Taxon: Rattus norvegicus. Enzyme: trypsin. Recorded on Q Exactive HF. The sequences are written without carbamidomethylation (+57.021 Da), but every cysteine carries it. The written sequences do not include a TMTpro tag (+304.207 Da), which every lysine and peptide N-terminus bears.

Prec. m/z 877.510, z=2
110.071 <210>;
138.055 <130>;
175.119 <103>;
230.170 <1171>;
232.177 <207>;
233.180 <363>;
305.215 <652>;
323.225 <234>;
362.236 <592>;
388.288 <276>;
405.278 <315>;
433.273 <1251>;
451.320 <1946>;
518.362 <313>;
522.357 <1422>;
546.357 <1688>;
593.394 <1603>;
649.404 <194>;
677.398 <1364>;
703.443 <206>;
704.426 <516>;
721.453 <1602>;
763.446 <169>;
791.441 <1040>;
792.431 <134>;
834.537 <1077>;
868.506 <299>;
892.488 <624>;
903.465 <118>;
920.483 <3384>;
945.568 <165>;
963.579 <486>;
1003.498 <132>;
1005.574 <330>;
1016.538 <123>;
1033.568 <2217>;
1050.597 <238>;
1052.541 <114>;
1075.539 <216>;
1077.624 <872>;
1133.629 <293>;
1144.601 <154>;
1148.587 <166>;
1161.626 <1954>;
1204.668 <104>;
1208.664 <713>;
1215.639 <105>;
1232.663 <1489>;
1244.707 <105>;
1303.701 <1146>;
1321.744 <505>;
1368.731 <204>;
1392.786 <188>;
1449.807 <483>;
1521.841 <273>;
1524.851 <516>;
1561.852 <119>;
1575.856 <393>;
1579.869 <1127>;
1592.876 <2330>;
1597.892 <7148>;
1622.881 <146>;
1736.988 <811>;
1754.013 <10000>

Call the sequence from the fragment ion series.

With a charge of 2+, the precursor at m/z 877.510 amounts to 1753.005 Da as a neutral molecule.

The y ladder begins at 19.018 (water plus a proton) and is read from the C-terminus:
y1 451.320: +432.302 = K(+304.21)
y2 522.357: +71.037 = A
y3 593.394: +71.037 = A
y4 721.453: +128.059 = Q
y5 834.537: +113.084 = L/I
y6 963.579: +129.042 = E
y7 1077.624: +114.045 = N
y8 1208.664: +131.040 = M
y9 1321.744: +113.080 = L/I
y10 1392.786: +71.042 = A
From the last y ion to the intact peptide (MH+): 361.23 = G with the terminal +304.21

The b-ion series, read from the N-terminus, with a start of 1.007 (one proton):
b1 362.236: +361.229 = G with the terminal +304.21
b2 433.273: +71.037 = A
b3 546.357: +113.084 = L/I
b4 677.398: +131.041 = M
b5 791.441: +114.043 = N
b6 920.483: +129.042 = E
b7 1033.568: +113.085 = L/I
b8 1161.626: +128.058 = Q
b9 1232.663: +71.037 = A
b10 1303.701: +71.038 = A
From the final b ion to the whole peptide (MH+ minus water): 432.30 = K(+304.21)

Peptide match GALMNEIQAAK; calc. mass 1753.005 Da. Telling L from I takes more than these masses.

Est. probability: 99%
Peak annotations: 1754.013 precursor, 920.483 b6, 1033.568 b7, 1161.626 b8, 451.320 y1, 546.357 b3, 593.394 y3, 721.453 y4, 1232.663 b9, 522.357 y2, 677.398 b4, 433.273 b2, 1303.701 b10, 834.537 y5, 791.441 b5, 1077.624 y7, 1208.664 y8, 305.215 cleaved tag, 892.488 a6, 362.236 b1, 704.426 y4-NH3, 1321.744 y9, 963.579 y6, 1005.574 a7, 405.278 a2, 518.362 a3, 868.506 precursor-H2O++, 1133.629 a8, 703.443 y4-H2O, 649.404 a4, 1392.786 y10, 763.446 a5, 945.568 y6-H2O, 1144.601 b8-NH3, 1016.538 b7-NH3, 903.465 b6-NH3, 1215.639 b9-NH3, 1204.668 a9